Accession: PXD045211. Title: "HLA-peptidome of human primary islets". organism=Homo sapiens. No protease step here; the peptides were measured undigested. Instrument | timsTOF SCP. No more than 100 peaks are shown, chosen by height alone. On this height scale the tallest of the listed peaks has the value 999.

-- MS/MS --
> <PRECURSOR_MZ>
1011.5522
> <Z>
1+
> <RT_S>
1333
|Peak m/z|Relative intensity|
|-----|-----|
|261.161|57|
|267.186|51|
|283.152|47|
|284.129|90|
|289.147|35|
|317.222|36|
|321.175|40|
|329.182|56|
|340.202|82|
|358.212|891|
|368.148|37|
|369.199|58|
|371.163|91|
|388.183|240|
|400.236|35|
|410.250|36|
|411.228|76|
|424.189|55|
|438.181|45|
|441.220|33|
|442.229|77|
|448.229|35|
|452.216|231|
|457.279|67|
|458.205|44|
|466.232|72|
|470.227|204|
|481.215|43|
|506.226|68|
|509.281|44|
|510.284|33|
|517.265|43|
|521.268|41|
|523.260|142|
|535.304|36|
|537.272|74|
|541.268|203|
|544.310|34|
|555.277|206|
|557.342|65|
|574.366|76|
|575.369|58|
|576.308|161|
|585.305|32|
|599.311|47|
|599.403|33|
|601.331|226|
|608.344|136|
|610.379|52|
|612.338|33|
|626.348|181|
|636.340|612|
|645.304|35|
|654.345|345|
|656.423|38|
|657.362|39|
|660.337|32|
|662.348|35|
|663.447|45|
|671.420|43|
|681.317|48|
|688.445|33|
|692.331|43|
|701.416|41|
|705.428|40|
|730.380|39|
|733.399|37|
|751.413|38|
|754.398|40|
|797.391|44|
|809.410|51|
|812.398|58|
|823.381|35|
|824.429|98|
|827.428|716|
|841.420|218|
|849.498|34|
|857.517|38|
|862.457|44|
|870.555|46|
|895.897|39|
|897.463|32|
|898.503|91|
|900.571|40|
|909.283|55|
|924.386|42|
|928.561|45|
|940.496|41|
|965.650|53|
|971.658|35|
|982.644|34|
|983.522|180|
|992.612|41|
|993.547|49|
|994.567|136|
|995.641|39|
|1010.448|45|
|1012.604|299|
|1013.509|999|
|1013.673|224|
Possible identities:
1. LAPEGSVPNK (prob. 0.99)
Mods: none; Theoretical neutral mass: 1010.5397 Da; Matched intensity: 40%; From protein: Ras GTPase-activating protein-binding protein 2 (G3BP2, Q9UN86); Location: 114-123; Species: Homo sapiens; Neutral mass: 1010.545 Da
Labelled peaks: y3 at 358.212, y8 at 827.428, b7-H2O at 636.340, b7 at 654.345, y6 at 601.331, b6 at 555.277, int PEGSV at 470.227, a7 at 626.348, int PEGS at 371.163, int PEG at 284.129, y3-H2O at 340.202, b4 at 411.228, b6-H2O at 537.272, y4 at 457.279, y2 at 261.161, y8-H2O at 809.410, parent-H2O at 993.547, y7 at 730.380, b8 at 751.413, b8-H2O at 733.399, y5 at 544.310